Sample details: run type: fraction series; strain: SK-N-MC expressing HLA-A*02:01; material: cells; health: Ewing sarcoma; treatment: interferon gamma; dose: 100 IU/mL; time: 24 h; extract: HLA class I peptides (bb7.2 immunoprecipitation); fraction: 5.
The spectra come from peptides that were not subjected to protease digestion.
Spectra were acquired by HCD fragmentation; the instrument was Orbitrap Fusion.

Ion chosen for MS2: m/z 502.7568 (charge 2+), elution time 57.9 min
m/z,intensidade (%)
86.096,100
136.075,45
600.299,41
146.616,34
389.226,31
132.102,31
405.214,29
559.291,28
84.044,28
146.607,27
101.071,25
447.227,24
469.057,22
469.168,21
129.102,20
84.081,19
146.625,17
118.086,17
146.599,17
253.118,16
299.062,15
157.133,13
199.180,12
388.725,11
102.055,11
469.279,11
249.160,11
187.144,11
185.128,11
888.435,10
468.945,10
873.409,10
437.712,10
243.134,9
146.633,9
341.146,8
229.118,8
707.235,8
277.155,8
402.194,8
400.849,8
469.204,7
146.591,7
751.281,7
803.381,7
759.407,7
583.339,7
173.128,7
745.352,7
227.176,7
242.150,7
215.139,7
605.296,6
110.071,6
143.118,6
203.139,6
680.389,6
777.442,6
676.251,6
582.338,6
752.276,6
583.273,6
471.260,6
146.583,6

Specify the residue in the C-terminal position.
Leucine or isoleucine (L/I)

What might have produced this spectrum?
YLQPGGEQL
Probability correct: 0.98
Other contenders: n/a

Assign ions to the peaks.
y1 = 132.102 | y6 = 600.299 | b2 = 277.155 | b3 = 405.214 | b5 = 559.291 | b7 = 745.352 | b8 = 873.409 | y2-H2O = 242.150 | y2-NH3 = 243.134 | y6-NH3 = 583.273 | a2 = 249.160 | int(PGGE) = 341.146 | int(PGGEQ) = 469.204 | imm E-H2O = 84.044 | imm L/I = 86.096 | imm Q = 101.071 | imm E = 102.055 | imm Y = 136.075

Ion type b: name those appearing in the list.
b2, b3, b5, b7 and b8.

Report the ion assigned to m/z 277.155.
Peak at m/z 277.155, assigned b2: the first 2 residues (YL), charge 1+.